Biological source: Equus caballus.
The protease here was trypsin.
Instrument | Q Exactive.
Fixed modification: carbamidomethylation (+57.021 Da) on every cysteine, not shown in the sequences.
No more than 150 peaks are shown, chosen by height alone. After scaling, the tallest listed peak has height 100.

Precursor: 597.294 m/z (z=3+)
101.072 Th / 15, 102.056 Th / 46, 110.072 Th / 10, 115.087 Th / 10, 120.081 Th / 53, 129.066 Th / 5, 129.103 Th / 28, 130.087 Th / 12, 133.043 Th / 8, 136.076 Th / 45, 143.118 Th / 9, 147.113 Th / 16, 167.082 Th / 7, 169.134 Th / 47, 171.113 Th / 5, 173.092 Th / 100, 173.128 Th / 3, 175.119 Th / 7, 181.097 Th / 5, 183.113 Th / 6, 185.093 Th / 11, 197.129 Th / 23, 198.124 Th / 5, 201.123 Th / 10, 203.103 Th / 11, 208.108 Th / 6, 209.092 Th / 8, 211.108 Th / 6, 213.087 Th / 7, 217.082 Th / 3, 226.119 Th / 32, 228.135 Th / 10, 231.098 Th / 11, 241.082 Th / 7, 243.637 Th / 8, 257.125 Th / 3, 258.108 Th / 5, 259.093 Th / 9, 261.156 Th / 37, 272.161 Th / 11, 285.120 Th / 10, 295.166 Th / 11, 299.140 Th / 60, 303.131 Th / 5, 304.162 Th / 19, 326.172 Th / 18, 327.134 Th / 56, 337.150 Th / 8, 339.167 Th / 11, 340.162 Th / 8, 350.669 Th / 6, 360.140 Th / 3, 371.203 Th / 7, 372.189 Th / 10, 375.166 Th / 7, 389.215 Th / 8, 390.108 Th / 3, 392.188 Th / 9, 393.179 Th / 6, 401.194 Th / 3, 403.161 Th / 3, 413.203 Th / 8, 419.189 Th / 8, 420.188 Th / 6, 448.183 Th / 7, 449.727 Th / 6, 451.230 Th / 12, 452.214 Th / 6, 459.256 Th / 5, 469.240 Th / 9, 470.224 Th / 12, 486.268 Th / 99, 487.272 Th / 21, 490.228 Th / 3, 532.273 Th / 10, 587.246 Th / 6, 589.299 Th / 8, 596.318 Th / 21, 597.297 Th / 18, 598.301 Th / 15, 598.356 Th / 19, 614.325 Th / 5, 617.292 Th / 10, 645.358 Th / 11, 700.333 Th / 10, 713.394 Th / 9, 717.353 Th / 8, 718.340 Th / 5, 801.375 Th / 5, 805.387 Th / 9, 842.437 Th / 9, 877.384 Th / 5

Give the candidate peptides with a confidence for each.
PVESGFTTEEVQPQNK, probability 99%

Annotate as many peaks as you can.
101.072 imm Q
102.056 imm E
120.081 imm F
129.103 y1-H2O
130.087 y1-NH3
147.113 y1
169.134 a2
197.129 b2
243.637 y4^2+
261.156 y2
326.172 b3
340.162 int. PQN
360.140 int. TEE
371.203 y3-H2O
372.189 y3-NH3
389.215 y3
393.179 int. SGFT
413.203 b4
452.214 b5-H2O
469.240 y4-NH3
470.224 b5
486.268 y4
487.272 y4 13C
589.299 a6
614.325 y5
617.292 b6
700.333 b7-H2O
713.394 y6
718.340 b7
801.375 b8-H2O
842.437 y7